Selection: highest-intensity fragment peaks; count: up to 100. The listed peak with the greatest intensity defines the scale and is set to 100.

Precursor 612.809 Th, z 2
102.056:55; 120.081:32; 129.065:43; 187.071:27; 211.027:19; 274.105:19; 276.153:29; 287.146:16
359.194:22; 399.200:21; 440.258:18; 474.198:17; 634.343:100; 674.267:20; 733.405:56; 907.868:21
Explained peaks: E immonium = 102.056, F immonium = 120.081, b2 = 129.065, GE internal = 187.071, GES internal = 274.105, y2 = 276.153, VGTT internal = 359.194, b5-H2O = 474.198, y6 = 634.343, y7 = 733.405
Match: AGESFVGTTVEK
Assignment confidence: fairly confident, 90%
Mods: none | Formula: C53H85N13O20 | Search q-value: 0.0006 | Source protein: serine-type D-Ala-D-Ala carboxypeptidase (dacC, A0A0H2ZQ17) | Position in protein: 246-257 | Protein's organism: Streptococcus pneumoniae

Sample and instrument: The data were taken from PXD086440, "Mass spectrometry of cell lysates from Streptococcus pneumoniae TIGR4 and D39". Species listed for the study: Streptococcus pneumoniae TIGR4 and Streptococcus pneumoniae D39. The digest was prepared with trypsin. MS used: Q Exactive HF.